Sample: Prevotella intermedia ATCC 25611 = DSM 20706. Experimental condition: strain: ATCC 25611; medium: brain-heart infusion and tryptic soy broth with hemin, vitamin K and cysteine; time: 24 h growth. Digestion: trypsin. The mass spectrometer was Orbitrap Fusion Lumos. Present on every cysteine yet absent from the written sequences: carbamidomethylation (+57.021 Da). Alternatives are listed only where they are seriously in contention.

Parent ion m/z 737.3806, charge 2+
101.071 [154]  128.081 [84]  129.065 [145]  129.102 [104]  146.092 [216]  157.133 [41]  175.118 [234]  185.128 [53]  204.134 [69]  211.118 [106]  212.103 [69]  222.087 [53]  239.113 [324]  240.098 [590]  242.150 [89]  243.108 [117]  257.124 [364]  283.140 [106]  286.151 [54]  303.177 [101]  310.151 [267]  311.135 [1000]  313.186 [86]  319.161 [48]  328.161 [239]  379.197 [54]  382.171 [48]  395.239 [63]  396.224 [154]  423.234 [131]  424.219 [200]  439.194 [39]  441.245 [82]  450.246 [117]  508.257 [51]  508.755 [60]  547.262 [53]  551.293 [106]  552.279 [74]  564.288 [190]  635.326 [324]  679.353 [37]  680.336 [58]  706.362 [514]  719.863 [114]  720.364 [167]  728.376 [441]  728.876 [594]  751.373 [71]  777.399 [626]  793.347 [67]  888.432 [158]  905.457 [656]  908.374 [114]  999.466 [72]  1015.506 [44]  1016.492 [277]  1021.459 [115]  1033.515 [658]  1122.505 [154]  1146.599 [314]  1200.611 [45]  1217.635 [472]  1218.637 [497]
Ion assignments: a1 101.071, int(AL-CO) 157.133, y1 175.118, int(AL) 185.128, b2-H2O 239.113, b2-NH3 240.098, int(LQ) 242.150, b2 257.124, y2-NH3 286.151, y2 303.177, b3-H2O 310.151, b3-NH3 311.135, int(QAL) 313.186, b3 328.161, b4-H2O 423.234, b4-NH3 424.219, b4 441.245, y3 450.246, y4-NH3 547.262, b5-H2O 551.293, b5-NH3 552.279, y4 564.288, y5 635.326, b6-H2O 679.353, b6-NH3 680.336, y6 706.362, prec-H2O 2+ 728.376, prec-H2O 2+ isotope 728.876, b7-NH3 751.373, y7 777.399, y8-NH3 888.432, y8 905.457, y9-NH3 1016.492, y9 1033.515, y10 1146.599, y11-NH3 1200.611, y11 1217.635, y11 isotope 1218.637
Peptide call: QQALQQAAANFQR
Conf.: 0.99
Not ruled out: nothing close
Modifications: none | Theoretical neutral mass: 1472.7484 Da | Mass error: -1.2 ppm | Matched intensity: 81% | Bonds covered: 11 of 12 | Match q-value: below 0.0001 | Order taken from the database: none